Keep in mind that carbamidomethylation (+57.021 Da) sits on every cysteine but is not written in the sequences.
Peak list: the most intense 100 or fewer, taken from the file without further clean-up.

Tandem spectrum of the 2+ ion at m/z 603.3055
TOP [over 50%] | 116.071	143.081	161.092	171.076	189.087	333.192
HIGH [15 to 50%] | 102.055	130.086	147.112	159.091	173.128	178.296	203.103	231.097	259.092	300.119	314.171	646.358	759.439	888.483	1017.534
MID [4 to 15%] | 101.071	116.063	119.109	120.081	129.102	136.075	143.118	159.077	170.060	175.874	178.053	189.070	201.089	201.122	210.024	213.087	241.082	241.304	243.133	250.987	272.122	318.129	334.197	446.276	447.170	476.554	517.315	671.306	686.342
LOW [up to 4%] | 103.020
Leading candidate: STEELEAIWK 0.99
PTMs: none; Molecular formula: C54H84N12O19; Matched intensity: 71%; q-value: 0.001; Protein: protein timeless homolog isoform X1 (timeless.S, A0A1L8H9R2); Taxon: Xenopus laevis; Observed mass: 1204.596 Da; Order not fixed by the main ion series: S1-T2
Fragment ions:
m/z 102.055: E immonium
m/z 129.102: y1-H2O
m/z 130.086: y1-NH3
m/z 147.112: y1
m/z 159.091: W immonium
m/z 161.092: a2
m/z 171.076: b2-H2O
m/z 189.087: b2
m/z 201.089: internal EA
m/z 203.103: internal TE-CO
m/z 213.087: internal TE-H2O
m/z 231.097: internal TE
m/z 241.082: internal EE-H2O
m/z 243.133: internal EL
m/z 259.092: internal EE
m/z 300.119: b3-H2O
m/z 314.171: internal LEA
m/z 318.129: b3
m/z 333.192: y2
m/z 334.197: y2 M+1
m/z 446.276: y3
m/z 447.170: b4
m/z 517.315: y4
m/z 646.358: y5
m/z 759.439: y6
m/z 888.483: y7
m/z 1017.534: y8

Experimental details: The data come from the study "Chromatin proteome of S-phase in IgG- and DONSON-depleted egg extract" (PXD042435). The sample is from Xenopus laevis. Protein cleavage by trypsin. Instrument = Orbitrap Fusion Lumos.